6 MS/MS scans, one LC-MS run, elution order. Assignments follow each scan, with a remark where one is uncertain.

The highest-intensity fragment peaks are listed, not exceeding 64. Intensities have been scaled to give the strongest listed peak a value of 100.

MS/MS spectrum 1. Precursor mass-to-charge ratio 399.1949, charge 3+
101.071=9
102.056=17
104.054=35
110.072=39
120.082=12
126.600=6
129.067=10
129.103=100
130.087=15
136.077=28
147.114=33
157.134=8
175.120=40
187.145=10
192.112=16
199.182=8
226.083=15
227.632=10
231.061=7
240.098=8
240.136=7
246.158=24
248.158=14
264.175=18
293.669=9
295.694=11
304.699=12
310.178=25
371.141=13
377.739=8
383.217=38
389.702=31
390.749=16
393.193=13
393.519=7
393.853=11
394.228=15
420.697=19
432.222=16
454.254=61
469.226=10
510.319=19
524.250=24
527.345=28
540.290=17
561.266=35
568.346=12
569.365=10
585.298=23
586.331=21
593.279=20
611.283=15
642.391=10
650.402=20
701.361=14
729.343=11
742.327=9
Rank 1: QD[Dehydrated]IQGSMAHAR
Estimated probability: 80%
Alternatives: QDIQGS[Dehydrated]MAHAR (prob. 10%)
The peaks do not settle the modification site.
Protein: Argininosuccinate lyase (argH, A0A8S0WM05)
Ion assignments (top candidate):
ion	m/z
y4	454.254
y1	175.120
Imm-H	110.072
y3	383.217
Imm-M	104.054
y2	246.158
b5	524.250
y5	585.298
y8-NH3(2+)	420.697
y3(2+)	192.112
b6	611.283
b2	226.083
parent-H2O(3+)	393.193
y4(2+)	227.632
a1	101.071
b7	742.327
parent-NH3(3+)	393.519

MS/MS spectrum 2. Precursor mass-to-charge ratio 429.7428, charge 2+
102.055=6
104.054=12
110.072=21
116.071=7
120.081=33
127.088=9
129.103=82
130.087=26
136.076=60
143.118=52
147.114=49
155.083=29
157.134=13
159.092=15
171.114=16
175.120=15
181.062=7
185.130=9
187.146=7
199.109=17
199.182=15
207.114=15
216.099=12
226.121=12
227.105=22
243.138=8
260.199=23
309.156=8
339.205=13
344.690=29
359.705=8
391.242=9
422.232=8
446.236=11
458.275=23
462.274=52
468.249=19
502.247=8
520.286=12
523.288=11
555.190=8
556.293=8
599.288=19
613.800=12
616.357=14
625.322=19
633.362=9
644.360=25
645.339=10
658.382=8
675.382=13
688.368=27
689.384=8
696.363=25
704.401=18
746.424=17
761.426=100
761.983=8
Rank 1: PGALEMLK
Estimated probability: 99%
Calculated monoisotopic mass: 857.4681 Da | Bonds covered: 7 of 7 | Protein: Carbon monoxide dehydrogenase (DEACI_1305, A0A8S0WZ83) | Cleavage: one end was not made by the enzyme | Order taken from the database: none
Ion assignments:
ion	m/z
y7	761.426
y1-H2O	129.103
y1	147.114
b2	155.083
y1-NH3	130.087
y2	260.199
b5	468.249
b6	599.288
y6	704.401
b4	339.205
y4	520.286
b3	226.121
Imm-M	104.054
y3	391.242
a2	127.088
y5	633.362
Imm-E	102.055

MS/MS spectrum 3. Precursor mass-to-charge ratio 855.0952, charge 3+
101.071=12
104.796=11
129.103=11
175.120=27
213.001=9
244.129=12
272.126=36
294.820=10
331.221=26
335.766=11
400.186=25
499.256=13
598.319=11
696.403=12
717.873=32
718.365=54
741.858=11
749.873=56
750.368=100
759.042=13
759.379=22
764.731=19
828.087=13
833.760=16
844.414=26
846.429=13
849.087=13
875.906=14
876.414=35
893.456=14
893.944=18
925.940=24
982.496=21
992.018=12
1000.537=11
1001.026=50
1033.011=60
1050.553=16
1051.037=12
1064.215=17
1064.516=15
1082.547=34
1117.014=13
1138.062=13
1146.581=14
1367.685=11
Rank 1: DGVQVTLVHDPEN[Deamidated]PHFM[Oxidation]ALDRR
Estimated probability: 45%
Alternatives: DGVQVTLVHDPEN[Deamidated]PH[Oxidation]FMALDRR (prob. 10%)
The peaks do not settle the modification site.
Ion assignments (top candidate):
ion	m/z
y12(2+)	750.368
y17(2+)	1033.011
y12-CH4SO(2+)	718.365
b3	272.126
y14(2+)	876.414
y18(2+)	1082.547
y1	175.120
y2	331.221
b4	400.186
y15(2+)	925.940
y16(2+)	982.496
b16(2+)	893.944
parent-CH4SO(3+)	833.760
y19(2+)	1146.581
y19-NH3(2+)	1138.062
b5	499.256
parent-H2O(3+)	849.087
b20(2+)	1117.014
Imm-Q	101.071
a3	244.129
y12-NH3(2+)	741.858

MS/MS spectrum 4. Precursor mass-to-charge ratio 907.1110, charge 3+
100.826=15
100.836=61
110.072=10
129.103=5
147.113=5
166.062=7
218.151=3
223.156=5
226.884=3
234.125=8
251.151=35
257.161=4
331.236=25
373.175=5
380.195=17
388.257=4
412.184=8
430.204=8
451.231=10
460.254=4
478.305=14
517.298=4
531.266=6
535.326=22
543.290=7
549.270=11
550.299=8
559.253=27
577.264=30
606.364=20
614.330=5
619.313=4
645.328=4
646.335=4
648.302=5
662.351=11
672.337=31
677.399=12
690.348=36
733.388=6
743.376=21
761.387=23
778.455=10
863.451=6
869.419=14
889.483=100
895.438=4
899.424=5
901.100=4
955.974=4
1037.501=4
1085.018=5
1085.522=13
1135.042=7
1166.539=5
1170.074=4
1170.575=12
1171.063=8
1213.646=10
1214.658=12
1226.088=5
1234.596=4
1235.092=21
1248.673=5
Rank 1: LHEAVMQIDSEDHPGNTVVEELQK isolated at M+1
Estimated probability: 55%
Alternatives: LHEAVMQ[Deamidated]IDSEDHPGNTVVEELQK (prob. 10%)
Ion assignments (top candidate):
ion	m/z
b2	251.151
y22(2+) 13C	1235.092
b3	380.195
y19(2+) 13C	1085.522
y21(2+) 13C	1170.575
y11 13C	1214.658
Imm-H	110.072
b4	451.231
y11	1213.646
b5	550.299
y22-NH3(2+)	1226.088
a2	223.156
y1-H2O	129.103
y19(2+)	1085.018
y1	147.113
y5	646.335
y3	388.257
parent-NH3(3+)	901.100
y21(2+)	1170.074
y2-H2O	257.161
y4	517.298
y22(2+)	1234.596
b9	1037.501

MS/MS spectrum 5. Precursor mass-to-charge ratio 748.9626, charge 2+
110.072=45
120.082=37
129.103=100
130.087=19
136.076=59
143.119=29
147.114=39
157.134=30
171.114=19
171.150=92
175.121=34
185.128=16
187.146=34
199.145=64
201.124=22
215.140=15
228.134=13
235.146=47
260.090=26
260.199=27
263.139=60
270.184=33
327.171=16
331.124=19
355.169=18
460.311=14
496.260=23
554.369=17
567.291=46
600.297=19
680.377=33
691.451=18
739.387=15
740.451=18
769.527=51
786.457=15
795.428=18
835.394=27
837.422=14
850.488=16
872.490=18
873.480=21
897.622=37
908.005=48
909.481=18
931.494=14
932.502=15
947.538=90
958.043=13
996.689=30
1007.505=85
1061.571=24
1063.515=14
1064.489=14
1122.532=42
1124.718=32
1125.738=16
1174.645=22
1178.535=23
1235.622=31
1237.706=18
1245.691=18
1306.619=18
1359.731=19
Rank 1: N[Deamidated]GSIQVKPLVSLLK
Estimated probability: 98%
Calculated monoisotopic mass: 1495.8974 Da | Bonds covered: 8 of 13 | Protein: Formate dehydrogenase, nitrate-inducible, major subunit (DEACI_2866, A0A8S0VXR2) | Order taken from the database: G2-S3, I4-Q5, P8-V10, S11-L12
Ion assignments:
ion	m/z
y1-H2O	129.103
y7	769.527
y1	147.114
y8	897.622
y9	996.689
y2	260.199
b3	260.090
b6	600.297
y1-NH3	130.087
b4-H2O	355.169
b12	1237.706
y13(2+)	691.451
parent-NH3(2+)	740.451
y10-NH3(2+)	554.369
y4	460.311

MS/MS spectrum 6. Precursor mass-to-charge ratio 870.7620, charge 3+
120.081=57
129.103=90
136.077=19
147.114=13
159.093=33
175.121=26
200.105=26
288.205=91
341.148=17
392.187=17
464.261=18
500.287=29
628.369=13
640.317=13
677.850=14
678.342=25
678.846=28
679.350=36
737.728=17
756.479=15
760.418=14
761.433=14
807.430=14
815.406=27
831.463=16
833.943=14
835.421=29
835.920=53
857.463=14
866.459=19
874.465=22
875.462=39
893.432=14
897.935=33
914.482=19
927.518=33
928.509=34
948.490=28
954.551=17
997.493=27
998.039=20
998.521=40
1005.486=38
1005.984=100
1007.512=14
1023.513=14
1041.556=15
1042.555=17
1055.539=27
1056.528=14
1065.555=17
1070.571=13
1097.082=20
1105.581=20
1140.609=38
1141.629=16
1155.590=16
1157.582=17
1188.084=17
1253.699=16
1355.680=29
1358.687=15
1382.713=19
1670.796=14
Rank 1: unidentified

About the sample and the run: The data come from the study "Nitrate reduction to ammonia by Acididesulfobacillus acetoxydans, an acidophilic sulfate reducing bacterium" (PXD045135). Sample species: Acididesulfobacillus acetoxydans. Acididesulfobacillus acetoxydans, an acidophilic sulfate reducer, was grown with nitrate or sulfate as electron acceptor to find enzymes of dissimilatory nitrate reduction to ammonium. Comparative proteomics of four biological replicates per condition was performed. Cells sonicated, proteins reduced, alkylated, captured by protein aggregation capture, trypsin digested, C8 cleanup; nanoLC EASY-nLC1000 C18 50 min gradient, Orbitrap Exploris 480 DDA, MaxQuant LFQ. Recorded for this sample: strain: DSM 29876; material: cells; medium: anoxic basal medium with glycerol and yeast extract; time: mid-exponential phase; treatment: nitrate as electron acceptor (20 mM nitrate). Protein cleavage by trypsin. Instrument: Orbitrap Exploris 480, HCD.